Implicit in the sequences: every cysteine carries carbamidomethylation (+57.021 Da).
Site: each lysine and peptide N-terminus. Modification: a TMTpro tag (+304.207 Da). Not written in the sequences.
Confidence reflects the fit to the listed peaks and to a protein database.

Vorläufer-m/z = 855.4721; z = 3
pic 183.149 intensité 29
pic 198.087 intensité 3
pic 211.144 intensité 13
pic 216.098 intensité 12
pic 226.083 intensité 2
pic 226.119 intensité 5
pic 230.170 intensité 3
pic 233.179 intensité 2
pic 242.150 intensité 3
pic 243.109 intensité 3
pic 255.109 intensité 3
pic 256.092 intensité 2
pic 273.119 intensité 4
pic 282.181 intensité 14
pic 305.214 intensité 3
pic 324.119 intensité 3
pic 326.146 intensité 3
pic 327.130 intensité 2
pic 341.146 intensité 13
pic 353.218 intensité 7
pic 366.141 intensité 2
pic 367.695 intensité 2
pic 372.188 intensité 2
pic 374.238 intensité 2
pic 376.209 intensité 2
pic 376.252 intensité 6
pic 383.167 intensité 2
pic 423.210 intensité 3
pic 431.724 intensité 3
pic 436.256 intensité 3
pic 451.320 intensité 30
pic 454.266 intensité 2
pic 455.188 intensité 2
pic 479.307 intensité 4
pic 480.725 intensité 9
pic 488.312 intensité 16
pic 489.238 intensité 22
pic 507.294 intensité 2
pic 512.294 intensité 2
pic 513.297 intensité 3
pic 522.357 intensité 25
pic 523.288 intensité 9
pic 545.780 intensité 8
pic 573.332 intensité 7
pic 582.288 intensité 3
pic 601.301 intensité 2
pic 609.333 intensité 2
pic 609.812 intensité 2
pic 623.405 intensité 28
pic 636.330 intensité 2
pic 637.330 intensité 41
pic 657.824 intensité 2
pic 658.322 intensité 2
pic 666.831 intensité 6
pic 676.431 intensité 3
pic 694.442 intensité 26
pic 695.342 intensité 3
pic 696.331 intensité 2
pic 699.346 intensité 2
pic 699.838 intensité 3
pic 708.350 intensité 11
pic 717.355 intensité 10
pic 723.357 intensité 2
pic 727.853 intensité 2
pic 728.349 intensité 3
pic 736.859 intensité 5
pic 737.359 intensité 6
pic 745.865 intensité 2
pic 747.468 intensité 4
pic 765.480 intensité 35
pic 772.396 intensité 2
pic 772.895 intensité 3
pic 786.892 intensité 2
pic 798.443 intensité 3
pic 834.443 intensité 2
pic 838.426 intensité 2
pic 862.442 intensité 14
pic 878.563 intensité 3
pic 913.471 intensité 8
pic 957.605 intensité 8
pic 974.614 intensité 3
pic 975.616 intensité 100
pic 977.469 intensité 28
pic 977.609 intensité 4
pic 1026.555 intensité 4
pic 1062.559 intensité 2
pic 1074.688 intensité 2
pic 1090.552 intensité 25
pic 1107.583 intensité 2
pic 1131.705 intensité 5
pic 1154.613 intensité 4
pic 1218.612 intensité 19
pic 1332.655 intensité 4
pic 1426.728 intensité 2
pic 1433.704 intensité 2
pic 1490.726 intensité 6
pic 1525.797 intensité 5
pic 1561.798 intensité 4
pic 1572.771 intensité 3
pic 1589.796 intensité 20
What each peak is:
int. PI-28 183.149
int. NT-18 198.087
int. PI 211.144
int. NT 216.098
int. PQ 226.119
int. LQ 242.150
int. QN 243.109
int. NTG-18 255.109
int. NTG 273.119
int. PIA 282.181
intact tag 305.214
int. PQD 341.146
int. PIAA 353.218
int. NTGV 372.188
y5-18(2+) 374.238
b1 376.252
y1 451.320
int. PIAAT 454.266
int. NPQD 455.188
y7-18(2+) 479.307
y7(2+) 488.312
y2 522.357
b2 523.288
b3-64 573.332
int. PQDLQ 582.288
a3 609.333
y3 623.405
b3 637.330
y4-18 676.431
y4 694.442
int. PQDLQN 696.331
b4-17 717.355
y5-18 747.468
y5 765.480
b5-64 798.443
a5 834.443
b5 862.442
y6 878.563
b6-64 913.471
y7-18 957.605
y7 975.616
b6 977.469
b7-64 1026.555
a7 1062.559
y8 1074.688
b7 1090.552
y9 1131.705
b8-64 1154.613
b8 1218.612
b9 1332.655
b11-64 1426.728
b10 1433.704
b11 1490.726
b12-64 1525.797
a12 1561.798
b12-17 1572.771
b12 1589.796
Suggested sequence: AM[+15.9949]NPQDLQNTGVPIAATAK
Assignment confidence: near certain
PTMs: oxidation on M2; Monoisotopic mass: 2563.3925 Da; Precursor error: +0.8 ppm; From protein: Rab3 GTPase-activating protein non-catalytic subunit (Rab3gap2, Q8BMG7); Location: 1316-1334; Measured neutral mass: 2563.394 Da; Order taken from the database: P4-Q5

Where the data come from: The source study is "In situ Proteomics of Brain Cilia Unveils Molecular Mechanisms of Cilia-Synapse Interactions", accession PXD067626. This sample is of Mus musculus origin. Recorded for this sample: extract: streptavidin-enriched biotinylated proteins; fraction: fraction 8. Digested with trypsin. Fragmentation was carried out by HCD.